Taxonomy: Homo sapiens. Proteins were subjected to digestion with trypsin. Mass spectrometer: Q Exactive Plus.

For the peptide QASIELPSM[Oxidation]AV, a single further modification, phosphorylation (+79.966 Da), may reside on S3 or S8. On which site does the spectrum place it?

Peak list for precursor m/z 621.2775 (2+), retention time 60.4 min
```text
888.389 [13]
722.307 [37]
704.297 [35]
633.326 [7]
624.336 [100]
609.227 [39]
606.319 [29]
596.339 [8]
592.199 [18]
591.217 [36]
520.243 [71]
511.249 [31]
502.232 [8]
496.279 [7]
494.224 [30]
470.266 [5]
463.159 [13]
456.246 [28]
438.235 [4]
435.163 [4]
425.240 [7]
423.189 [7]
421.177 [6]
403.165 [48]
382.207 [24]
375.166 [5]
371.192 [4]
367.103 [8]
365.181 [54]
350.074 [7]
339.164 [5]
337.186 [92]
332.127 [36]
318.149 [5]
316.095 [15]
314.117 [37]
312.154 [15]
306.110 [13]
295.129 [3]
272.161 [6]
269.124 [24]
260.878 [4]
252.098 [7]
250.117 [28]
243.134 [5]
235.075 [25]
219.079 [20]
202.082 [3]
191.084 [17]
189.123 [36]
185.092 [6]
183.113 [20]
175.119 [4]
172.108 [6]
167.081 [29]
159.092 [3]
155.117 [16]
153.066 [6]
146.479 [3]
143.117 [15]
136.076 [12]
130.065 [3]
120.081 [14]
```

For y5 at 520.243, b5 at 609.227 and b6 at 722.307, S3 gives a match and placement on S8 gives none. The modified residue is S3: QAS[Phospho]IELPSM[Oxidation]AV.

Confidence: 0.99
Ion assignments: 189.123 -> y2 | 423.189 -> y4 | 520.243 -> y5 | 633.326 -> y6 | 367.103 -> b3 | 609.227 -> b5 | 722.307 -> b6 | 272.161 -> y3-CH4SO | 318.149 -> y3-H2O | 456.246 -> y5-CH4SO | 502.232 -> y5-H2O | 269.124 -> b3-H3PO4 | 350.074 -> b3-NH3 | 382.207 -> b4-H3PO4 | 463.159 -> b4-NH3 | 511.249 -> b5-H3PO4 | 591.217 -> b5-H2O | 592.199 -> b5-NH3 | 624.336 -> b6-H3PO4 | 704.297 -> b6-H2O | 888.389 -> b8-H2O | 172.108 -> a2 | 167.081 -> internal-PS-H2O | 185.092 -> internal-PS | 191.084 -> internal-M[Oxidation]A-CO | 219.079 -> internal-M[Oxidation]A | 235.075 -> internal-SM[Oxidation] | 243.134 -> internal-IE | 306.110 -> internal-SM[Oxidation]A | 314.117 -> internal-PSM[Oxidation]-H2O | 332.127 -> internal-PSM[Oxidation] | 403.165 -> internal-PSM[Oxidation]A